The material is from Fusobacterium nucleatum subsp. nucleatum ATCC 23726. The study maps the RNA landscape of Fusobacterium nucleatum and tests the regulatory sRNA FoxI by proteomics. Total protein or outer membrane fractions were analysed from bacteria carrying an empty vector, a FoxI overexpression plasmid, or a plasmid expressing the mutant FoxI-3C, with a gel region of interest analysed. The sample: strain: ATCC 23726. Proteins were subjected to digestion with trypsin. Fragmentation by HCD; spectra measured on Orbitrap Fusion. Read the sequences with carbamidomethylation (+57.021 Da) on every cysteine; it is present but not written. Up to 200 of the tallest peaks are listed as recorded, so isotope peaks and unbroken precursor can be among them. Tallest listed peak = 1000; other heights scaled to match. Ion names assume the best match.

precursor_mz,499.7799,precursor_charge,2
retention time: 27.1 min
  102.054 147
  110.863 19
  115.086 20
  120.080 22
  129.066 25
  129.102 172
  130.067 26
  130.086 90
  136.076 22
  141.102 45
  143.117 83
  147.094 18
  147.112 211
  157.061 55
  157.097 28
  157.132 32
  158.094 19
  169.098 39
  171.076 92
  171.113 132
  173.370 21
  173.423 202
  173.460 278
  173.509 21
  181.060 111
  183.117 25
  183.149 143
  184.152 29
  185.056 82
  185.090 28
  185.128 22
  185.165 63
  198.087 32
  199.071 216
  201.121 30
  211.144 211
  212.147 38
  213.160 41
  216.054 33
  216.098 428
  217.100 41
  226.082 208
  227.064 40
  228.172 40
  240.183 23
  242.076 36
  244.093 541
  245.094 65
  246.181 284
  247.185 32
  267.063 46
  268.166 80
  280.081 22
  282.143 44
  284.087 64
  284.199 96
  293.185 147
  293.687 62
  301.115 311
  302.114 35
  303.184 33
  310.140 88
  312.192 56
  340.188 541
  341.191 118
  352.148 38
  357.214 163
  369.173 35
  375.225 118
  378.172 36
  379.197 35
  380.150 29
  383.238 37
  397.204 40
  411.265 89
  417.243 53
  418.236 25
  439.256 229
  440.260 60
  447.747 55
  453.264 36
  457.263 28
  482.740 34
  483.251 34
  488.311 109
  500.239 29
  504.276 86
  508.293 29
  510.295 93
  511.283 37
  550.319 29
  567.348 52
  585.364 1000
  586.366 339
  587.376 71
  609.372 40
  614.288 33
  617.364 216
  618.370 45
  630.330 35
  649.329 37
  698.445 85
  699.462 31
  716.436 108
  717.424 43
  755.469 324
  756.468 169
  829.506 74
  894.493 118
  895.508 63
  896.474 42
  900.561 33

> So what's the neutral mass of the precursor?
997.545 Da, i.e. (m/z − 1.00728) × 2.

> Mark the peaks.
y1 +K at 147.112 | y2 +V at 246.181 | y3 +E at 375.225 | y4 +L at 488.311 | y5 +P at 585.364 | y5(2+) at 293.185 | y6 +L at 698.445 | y7 +G at 755.469 | b2 +NE at 244.093 | b3 +G at 301.115 | y1-H2O at 129.102 | y1-NH3 at 130.086 | y2-H2O at 228.172 | y3-H2O at 357.214 | y5-H2O at 567.348 | b2-H2O at 226.082 | b2-NH3 at 227.064 | b3-NH3 at 284.087 | a2 at 216.098 | internal GL-CO at 143.117 | internal GL at 171.113 | internal LP-CO at 183.149 | internal LP at 211.144 | internal GLP at 268.166 | internal PLE at 340.188 | internal PLEV at 439.256 | Imm-E at 102.054 | internal LP-CO+i at 184.152 | internal LP+i at 212.147 | a2+i at 217.100 | b2+i at 245.094 | y2+i at 247.185 | y5(2+)+i at 293.687 | internal PLE+i at 341.191 | internal PLEV+i at 440.260 | y5+i at 586.366 | y7+i at 756.468

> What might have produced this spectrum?
NEGLPLEVK (prob. 0.99)

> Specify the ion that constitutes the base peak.
The peak at m/z 585.364 is y5: the last 5 residues (PLEVK), charge 1+.